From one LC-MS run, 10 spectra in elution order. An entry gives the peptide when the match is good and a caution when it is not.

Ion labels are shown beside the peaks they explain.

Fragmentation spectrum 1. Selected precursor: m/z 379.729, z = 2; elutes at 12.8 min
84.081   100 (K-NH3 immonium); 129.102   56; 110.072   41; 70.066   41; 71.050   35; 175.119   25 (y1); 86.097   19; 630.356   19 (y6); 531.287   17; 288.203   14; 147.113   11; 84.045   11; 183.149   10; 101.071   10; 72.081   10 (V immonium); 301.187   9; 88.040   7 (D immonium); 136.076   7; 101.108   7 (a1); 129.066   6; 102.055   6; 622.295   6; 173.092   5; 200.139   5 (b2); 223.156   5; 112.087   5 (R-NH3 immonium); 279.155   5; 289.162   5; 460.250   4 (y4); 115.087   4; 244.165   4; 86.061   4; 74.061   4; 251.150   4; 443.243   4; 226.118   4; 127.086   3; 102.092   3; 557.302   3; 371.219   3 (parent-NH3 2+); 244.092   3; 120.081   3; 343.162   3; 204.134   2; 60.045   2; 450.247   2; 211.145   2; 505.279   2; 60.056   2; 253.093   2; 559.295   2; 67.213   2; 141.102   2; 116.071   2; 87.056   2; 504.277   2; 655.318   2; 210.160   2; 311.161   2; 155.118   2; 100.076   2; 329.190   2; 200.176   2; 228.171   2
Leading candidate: KAVVADR
Chance of being right: 0.45
Alternative assignments: KVDALGR 0.05; something else 0.50

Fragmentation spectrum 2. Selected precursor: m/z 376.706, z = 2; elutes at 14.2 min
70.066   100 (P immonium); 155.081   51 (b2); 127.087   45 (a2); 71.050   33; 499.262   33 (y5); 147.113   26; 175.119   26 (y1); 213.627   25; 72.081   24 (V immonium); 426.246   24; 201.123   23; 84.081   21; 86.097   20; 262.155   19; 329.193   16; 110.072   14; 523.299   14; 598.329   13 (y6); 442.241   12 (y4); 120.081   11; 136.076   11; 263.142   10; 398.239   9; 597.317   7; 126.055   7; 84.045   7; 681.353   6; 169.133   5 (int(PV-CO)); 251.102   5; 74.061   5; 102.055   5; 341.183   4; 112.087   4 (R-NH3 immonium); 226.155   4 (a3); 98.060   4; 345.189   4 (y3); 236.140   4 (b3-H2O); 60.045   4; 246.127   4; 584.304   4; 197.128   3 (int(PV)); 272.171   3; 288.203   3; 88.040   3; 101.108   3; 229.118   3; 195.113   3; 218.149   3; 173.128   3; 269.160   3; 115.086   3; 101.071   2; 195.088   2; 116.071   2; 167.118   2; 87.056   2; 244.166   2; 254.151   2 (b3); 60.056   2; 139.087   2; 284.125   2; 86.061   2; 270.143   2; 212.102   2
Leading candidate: GPVGPP(+15.99)GR
Chance of being right: 0.55
Alternative assignments: GPVGP(+15.99)PGR 0.10; something else 0.35

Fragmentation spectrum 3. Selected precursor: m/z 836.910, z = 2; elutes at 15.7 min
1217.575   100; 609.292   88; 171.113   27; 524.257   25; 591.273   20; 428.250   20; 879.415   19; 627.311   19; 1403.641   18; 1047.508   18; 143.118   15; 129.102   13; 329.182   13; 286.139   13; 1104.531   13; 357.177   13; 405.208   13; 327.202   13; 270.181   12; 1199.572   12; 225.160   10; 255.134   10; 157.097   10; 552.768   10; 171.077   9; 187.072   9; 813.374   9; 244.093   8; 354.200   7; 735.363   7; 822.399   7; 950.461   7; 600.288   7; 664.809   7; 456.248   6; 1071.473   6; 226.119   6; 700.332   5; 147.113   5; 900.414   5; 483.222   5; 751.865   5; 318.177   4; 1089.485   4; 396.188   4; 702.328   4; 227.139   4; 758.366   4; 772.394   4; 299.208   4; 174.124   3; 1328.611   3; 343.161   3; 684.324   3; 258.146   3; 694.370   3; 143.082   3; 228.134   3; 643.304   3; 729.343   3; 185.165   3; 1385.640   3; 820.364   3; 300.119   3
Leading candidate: no reliable match

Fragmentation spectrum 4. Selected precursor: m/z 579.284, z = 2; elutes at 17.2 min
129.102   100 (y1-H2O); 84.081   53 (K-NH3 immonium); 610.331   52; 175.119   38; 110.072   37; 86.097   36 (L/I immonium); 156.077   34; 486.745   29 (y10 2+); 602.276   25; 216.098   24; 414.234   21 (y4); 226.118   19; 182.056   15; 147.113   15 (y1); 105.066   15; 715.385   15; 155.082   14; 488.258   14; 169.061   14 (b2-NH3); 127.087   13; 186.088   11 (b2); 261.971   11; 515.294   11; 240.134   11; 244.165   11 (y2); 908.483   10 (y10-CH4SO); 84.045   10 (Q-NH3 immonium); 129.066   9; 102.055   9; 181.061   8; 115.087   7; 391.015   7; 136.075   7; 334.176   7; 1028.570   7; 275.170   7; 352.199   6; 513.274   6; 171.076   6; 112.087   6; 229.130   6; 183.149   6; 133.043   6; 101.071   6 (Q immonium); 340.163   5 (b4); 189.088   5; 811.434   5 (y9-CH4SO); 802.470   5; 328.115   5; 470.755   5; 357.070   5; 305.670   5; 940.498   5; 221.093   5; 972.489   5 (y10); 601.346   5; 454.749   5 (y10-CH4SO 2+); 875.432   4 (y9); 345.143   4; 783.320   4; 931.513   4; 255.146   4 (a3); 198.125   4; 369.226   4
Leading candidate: GQPGSM(+15.99)GLP(+15.99)GPK
Chance of being right: 0.40
Alternative assignments: GQP(+15.99)GSMGLP(+15.99)GPK 0.25; something else 0.35

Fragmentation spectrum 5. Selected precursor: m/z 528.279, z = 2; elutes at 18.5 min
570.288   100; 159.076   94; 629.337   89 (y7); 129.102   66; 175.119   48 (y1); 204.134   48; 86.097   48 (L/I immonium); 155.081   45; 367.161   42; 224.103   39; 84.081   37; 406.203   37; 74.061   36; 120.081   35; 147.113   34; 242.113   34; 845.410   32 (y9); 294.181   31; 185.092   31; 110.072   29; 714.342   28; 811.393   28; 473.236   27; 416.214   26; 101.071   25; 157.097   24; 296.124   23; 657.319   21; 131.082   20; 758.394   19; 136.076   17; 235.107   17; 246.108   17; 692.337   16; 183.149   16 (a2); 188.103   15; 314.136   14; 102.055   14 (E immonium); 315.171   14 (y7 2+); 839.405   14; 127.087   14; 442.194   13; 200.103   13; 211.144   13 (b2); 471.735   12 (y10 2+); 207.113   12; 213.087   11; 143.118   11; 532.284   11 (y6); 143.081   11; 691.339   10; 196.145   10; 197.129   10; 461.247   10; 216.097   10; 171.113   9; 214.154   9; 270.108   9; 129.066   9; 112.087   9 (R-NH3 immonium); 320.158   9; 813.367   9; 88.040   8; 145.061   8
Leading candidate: LPSEPGSAAAR
Chance of being right: 0.99
Matched intensity: 19% | Backbone bonds with an ion: 5 of 10

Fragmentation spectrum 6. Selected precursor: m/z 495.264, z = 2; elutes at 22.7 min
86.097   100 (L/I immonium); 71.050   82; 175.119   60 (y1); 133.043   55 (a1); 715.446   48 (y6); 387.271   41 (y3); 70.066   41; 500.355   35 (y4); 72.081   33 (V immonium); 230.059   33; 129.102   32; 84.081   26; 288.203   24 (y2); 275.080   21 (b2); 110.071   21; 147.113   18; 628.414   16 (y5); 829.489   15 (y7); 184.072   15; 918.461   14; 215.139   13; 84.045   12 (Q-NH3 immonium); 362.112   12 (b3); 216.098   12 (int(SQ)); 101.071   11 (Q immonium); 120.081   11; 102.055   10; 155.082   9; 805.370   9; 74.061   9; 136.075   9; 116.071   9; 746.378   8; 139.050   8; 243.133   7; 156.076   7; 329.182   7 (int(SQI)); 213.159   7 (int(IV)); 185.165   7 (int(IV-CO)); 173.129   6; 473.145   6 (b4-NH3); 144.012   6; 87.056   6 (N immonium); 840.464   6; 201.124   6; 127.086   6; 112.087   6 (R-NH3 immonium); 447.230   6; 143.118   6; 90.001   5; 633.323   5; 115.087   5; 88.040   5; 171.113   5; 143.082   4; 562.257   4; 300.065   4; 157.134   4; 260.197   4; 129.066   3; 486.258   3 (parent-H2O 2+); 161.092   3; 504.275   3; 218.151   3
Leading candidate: C(+57.02)NSQIVIR
Chance of being right: 0.99
Matched intensity: 52% | Backbone bonds with an ion: 7 of 7 | Termini: one end was not made by the enzyme

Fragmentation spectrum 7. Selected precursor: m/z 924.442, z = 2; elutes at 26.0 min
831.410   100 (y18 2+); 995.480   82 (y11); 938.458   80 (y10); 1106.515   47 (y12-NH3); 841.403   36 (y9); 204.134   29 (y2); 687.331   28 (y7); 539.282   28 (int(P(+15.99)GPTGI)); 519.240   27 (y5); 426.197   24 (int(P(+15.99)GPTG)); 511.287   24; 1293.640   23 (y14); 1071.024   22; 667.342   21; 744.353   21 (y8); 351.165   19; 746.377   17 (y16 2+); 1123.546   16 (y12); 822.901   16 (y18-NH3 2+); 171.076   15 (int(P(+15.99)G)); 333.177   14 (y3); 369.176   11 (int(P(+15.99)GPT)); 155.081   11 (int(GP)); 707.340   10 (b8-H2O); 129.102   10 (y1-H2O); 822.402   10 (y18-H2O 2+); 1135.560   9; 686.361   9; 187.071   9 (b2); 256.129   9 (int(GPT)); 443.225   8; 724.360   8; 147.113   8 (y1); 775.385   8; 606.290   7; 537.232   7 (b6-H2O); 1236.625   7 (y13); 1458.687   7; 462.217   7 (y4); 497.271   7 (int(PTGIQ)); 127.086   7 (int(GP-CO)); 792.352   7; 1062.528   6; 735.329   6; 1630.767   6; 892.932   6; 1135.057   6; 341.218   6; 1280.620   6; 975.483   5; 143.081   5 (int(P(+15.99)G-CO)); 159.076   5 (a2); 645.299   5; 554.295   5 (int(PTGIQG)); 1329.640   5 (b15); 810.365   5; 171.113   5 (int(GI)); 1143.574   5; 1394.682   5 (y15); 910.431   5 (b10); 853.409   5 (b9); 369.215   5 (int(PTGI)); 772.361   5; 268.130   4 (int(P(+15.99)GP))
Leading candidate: GEP(+15.99)GPTGIQGPPGPAGEEGK
Chance of being right: 0.75
Alternative assignments: something else 0.25

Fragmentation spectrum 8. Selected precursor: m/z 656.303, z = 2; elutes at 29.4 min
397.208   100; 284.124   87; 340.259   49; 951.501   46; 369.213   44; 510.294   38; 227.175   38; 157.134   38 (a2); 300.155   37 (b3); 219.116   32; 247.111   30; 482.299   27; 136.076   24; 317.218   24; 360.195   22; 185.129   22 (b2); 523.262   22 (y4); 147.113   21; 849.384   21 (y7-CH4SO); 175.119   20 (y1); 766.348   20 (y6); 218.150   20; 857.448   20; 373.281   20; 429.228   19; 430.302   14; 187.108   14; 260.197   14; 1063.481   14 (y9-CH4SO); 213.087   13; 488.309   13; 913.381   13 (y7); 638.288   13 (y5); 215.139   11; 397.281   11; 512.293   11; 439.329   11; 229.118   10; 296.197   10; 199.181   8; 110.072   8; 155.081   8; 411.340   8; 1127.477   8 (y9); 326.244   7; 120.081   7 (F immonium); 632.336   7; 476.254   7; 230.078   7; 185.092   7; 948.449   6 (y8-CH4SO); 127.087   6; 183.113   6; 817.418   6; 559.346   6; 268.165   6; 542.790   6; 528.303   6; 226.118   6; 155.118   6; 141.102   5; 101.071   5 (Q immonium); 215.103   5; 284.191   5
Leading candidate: ALDVM(+15.99)QDSFNR
Chance of being right: 0.99
Matched intensity: 21% | Backbone bonds with an ion: 7 of 10 | Organism: Canis lupus | Termini: one end was not made by the enzyme

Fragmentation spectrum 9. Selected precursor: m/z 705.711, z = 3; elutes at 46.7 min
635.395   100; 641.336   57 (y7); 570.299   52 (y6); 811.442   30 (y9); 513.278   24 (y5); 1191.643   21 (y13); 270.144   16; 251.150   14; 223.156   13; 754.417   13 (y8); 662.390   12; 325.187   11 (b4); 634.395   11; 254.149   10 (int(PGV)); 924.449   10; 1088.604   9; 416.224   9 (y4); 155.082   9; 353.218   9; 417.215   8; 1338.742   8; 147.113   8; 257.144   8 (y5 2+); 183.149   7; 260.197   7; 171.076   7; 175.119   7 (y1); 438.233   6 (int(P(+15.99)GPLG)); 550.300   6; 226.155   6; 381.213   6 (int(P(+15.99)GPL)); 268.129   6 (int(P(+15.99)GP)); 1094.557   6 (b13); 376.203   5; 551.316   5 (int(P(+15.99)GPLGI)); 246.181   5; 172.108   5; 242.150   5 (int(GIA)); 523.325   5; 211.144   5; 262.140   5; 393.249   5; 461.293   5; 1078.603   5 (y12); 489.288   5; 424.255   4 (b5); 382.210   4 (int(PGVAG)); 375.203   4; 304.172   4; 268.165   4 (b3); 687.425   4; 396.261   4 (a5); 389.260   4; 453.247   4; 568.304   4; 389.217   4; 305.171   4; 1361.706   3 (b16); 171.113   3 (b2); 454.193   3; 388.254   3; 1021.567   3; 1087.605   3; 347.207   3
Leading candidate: GLPGVAGSVGEP(+15.99)GPLGIAGPP(+15.99)GAR
Chance of being right: 0.70
Alternative assignments: something else 0.30

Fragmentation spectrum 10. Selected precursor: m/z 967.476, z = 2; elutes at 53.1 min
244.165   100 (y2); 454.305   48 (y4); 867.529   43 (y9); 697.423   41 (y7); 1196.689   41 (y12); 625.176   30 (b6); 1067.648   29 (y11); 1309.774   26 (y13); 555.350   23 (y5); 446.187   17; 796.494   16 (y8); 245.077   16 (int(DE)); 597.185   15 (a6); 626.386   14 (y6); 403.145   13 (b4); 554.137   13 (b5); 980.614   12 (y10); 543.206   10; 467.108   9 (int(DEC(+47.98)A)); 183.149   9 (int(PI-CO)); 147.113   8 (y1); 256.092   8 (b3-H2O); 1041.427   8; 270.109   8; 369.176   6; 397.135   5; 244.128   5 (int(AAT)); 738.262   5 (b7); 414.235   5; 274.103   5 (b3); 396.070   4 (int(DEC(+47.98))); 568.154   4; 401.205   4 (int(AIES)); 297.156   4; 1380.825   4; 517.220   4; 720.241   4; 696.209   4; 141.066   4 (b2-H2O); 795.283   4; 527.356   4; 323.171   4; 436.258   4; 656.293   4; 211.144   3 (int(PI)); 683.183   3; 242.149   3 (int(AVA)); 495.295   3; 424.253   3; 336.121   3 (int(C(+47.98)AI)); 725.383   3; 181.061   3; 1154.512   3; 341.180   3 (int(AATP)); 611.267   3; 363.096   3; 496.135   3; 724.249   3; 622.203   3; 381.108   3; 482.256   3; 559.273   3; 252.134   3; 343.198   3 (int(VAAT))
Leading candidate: GTDEC(+47.98)AIESIAVAATPIPK
Chance of being right: 0.90
Matched intensity: 79% | Backbone bonds with an ion: 15 of 18

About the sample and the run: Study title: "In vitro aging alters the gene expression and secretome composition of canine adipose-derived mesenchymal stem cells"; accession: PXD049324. Biological source: Canis lupus familiaris. 48 h serum-free DMEM conditioned medium; TCA/deoxycholate precipitation, DTT/IAA, trypsin digestion; EASY-nLC 1200 C18 2 h gradient; Q Exactive Plus DDA top-12. Experimental condition: strain: adipose-derived mesenchymal stem cells; material: secretome (conditioned culture medium); health: healthy donor; medium: serum-free DMEM low glucose, 48 h; extract: TCA/deoxycholate protein precipitation, trypsin digest. The proteins were cleaved with trypsin. Spectra were acquired on Q Exactive Plus.